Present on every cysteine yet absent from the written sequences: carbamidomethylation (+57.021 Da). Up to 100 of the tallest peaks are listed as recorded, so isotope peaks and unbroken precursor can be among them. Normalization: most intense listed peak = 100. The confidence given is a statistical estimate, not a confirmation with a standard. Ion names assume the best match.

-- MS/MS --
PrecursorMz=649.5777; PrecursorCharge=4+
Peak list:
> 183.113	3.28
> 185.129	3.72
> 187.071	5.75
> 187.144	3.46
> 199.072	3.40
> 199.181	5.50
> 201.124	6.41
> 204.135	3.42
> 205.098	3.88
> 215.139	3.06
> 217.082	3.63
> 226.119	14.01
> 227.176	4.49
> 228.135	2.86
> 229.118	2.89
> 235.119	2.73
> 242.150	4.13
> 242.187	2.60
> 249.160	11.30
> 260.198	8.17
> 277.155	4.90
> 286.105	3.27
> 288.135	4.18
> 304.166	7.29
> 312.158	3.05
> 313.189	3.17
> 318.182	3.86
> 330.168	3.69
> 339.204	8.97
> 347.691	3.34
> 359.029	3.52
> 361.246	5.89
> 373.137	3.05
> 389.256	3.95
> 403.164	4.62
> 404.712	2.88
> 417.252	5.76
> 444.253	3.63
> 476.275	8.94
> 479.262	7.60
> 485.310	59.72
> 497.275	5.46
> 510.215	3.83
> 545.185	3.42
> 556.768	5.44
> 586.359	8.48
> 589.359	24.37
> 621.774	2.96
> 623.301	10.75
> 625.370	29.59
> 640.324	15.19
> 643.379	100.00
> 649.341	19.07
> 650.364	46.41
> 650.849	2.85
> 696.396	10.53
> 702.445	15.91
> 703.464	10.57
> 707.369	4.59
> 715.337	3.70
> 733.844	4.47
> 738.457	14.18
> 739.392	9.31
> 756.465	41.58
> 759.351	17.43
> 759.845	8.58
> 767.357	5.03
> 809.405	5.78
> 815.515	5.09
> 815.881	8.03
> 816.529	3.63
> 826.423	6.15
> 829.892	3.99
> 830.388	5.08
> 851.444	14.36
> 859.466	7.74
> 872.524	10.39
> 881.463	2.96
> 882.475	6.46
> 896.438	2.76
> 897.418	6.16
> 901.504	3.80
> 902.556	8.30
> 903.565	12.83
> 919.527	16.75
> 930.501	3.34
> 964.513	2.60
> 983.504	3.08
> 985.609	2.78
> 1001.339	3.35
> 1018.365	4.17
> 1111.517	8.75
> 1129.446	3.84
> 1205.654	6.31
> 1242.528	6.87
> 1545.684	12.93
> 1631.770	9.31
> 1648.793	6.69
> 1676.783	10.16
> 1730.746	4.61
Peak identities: 260.198: y2 +LK, 485.310: y4 +PQ, 586.359: y5 +T, 643.379: y6 +G, 756.465: y7 +L, 919.527: y8 +Y, 187.071: b2 +EG, 1676.783: b15, 242.187: y2-18, 625.370: y6-18, 313.189: y6-18^2, 738.457: y7-18, 403.164: b4-18, 1001.339: b9-18, 1129.446: b10-18, 1242.528: b11-18, 1545.684: b14-18, 829.892: b15-18^2, 830.388: b15-17^2, 1648.793: a15, 205.098: int(GF), 226.119: int(PQ), 242.150: int(QL), 249.160: int(LY-28), 277.155: int(LY), 304.166: int(VGF), 318.182: int(GFL), 339.204: int(PQL), 417.252: int(IVGF)
Best candidate: EGFSCGEHDKIVGFLYLGTPQLK, 0.90
Chemical formula: C118H179N29O35S | Monoisotopic mass: 2594.2839 Da | Precursor error: -0.9 ppm | Intensity explained: 46% | Residues the ladder does not order: E1-G2, F3-L15, P20-Q21, L22-K23

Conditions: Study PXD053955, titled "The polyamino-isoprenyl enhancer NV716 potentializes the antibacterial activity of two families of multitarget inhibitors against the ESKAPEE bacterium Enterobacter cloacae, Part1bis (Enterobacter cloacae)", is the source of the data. Sample: Enterobacter cloacae. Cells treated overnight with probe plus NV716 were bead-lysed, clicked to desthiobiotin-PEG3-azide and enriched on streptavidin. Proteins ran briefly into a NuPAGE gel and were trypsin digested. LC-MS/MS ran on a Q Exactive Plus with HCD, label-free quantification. Digest: trypsin. Instrument of acquisition: Q Exactive Plus. Fragments with a clear isotope pattern were recalculated as singly charged ions.